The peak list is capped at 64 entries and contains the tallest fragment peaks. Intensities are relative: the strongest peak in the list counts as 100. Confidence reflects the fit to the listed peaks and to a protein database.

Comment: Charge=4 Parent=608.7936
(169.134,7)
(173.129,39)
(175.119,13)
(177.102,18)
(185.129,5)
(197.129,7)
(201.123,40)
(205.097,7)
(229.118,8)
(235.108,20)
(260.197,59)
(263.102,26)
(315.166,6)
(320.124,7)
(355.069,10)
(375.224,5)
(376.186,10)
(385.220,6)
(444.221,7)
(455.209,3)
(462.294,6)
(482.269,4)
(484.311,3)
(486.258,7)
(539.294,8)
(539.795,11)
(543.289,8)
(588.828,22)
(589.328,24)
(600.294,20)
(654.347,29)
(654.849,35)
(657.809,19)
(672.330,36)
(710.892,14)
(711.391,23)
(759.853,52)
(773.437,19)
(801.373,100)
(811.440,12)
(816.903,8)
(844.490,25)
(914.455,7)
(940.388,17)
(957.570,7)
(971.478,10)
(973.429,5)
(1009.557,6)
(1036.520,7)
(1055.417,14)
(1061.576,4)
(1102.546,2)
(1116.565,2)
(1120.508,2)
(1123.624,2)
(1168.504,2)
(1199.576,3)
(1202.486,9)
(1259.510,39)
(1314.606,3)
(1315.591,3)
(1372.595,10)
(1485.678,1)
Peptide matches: {"DIRTGEELGFDYGDRFWDIK": "almost certain"}
Elemental formula: C110H158N28O35
Matched intensity: 50%
Backbone bonds with an ion: 12 of 19
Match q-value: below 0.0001
Protein: Histone-lysine N-methyltransferase EHMT2 (Ehmt2, Q9Z148)
Position in protein: 1196-1215
Protein's organism: Mus musculus
Order not fixed by the main ion series: D1-I2, T4-G5, G13-W17, I19-K20
Peak annotations: 177.102 int(GF-CO), 201.123 a(2), 205.097 int(GF), 229.118 b(2), 235.108 int(FD-CO), 260.197 y(2), 263.102 int(FD), 320.124 int(GFD), 375.224 y(3), 385.220 b(3), 444.221 int(RTGE), 543.289 b(5), 600.294 y(9)^2+, 657.809 y(10)^2+, 672.330 b(6), 759.853 y(12)^2+, 801.373 b(7), 914.455 b(8), 971.478 b(9), 1036.520 y(8), 1199.576 y(9), 1314.606 y(10)

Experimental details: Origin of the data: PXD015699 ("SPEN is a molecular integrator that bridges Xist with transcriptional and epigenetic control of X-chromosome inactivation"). The biological material was derived from Mus musculus. The sample: material: nuclear extract; extract: GFP-trap immunoprecipitate. Protease: trypsin. Measured on Q Exactive HF-X (HCD).